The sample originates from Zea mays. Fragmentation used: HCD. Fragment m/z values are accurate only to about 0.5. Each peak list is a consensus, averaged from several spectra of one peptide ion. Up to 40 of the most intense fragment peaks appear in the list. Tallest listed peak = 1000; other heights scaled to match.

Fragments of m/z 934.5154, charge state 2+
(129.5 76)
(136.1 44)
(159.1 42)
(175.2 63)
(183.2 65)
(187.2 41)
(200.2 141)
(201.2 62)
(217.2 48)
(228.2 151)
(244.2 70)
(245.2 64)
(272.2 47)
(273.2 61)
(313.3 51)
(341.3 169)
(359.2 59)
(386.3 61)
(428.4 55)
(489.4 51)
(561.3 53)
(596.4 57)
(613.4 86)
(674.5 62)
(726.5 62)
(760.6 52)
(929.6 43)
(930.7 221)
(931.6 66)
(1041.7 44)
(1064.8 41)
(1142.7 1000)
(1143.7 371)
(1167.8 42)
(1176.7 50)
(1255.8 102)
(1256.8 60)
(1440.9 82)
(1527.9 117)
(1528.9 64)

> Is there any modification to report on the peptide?
No, nothing to report.

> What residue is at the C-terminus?
Arginine (R)

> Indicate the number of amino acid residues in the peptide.
Residues: 18.

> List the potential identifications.
NLLSGQIPDGLSALSNLR
Confidence: 99%

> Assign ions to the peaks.
1142.7 -> y11; 1143.7 -> y11 13C; 930.7 -> y9; 341.3 -> b3; 228.2 -> b2; 200.2 -> a2; 1527.9 -> y15; 1255.8 -> y12; 613.4 -> b6; 1440.9 -> y14; 931.6 -> y9 13C; 1528.9 -> y15 13C; 175.2 -> y1; 726.5 -> b7; 1256.8 -> y12 13C; 596.4 -> b6-NH3; 428.4 -> b4; 760.6 -> y7; 313.3 -> a3; 489.4 -> y4; 1167.8 -> a12

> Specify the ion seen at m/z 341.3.
m/z 341.3 is identified as b3, representing the first 3 residues (NLL), charge 1+.

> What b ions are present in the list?
b2, b3, b4, b6 and b7.

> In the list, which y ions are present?
y1, y4, y7, y9, y11, y12, y14 and y15.

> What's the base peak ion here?
Ion y11 is the peak at m/z 1142.7: the last 11 residues (PDGLSALSNLR), charge 1+.